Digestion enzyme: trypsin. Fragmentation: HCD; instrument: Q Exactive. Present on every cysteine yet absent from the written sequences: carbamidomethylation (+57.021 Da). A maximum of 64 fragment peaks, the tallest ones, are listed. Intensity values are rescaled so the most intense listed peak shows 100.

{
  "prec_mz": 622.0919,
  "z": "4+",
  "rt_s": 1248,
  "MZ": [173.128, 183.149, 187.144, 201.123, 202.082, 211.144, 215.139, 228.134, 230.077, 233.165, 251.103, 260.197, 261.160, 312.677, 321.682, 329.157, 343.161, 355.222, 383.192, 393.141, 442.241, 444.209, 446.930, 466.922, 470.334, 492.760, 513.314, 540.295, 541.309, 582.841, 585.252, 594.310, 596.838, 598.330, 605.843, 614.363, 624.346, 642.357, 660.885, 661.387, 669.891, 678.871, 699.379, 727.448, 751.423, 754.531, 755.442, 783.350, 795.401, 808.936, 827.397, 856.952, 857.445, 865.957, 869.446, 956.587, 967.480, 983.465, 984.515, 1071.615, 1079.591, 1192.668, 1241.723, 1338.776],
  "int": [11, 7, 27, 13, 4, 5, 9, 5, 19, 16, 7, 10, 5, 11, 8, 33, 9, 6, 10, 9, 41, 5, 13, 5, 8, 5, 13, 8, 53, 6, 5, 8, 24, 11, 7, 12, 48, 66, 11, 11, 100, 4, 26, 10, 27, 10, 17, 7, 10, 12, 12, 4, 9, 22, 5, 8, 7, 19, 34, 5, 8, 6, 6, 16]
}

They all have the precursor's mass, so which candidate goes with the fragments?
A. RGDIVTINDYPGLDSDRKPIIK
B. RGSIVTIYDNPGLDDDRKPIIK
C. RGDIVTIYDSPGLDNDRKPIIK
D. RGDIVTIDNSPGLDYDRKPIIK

Answer: A

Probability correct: 0.99
Identified fragments: y12^2 at 669.89; b6 at 642.36; b5 at 541.31; b6-18 at 624.35; b4 at 442.24; b9 at 984.52; b3 at 329.16; y3^2 at 187.14; y13^2 at 751.42; y15^2 at 865.96; internal ND at 230.08; b7 at 755.44; y12 at 1338.78; a5 at 513.31; internal VT at 201.12; y12^3 at 446.93; y14^2 at 808.94; a6 at 614.36; y12-18^2 13C at 661.39; b6-18^2 at 312.68; y12-18^2 at 660.89; internal VT-28 at 173.13; internal PGLD at 383.19; y2 at 260.20; y6 at 754.53; a7 at 727.45; internal NDY at 393.14; internal IND at 343.16; y15-17^2 at 857.45; internal TI at 215.14; y4 at 470.33; y8 at 956.59; b6^2 at 321.68; b9-17 at 967.48; internal PI-28 at 183.15; y11 at 1241.72; b9^2 at 492.76; internal PGLDSD at 585.25; internal TIND at 444.21; y9 at 1071.62; internal IN at 228.13; internal PI at 211.14; y15-18^2 at 856.95; internal ND-28 at 202.08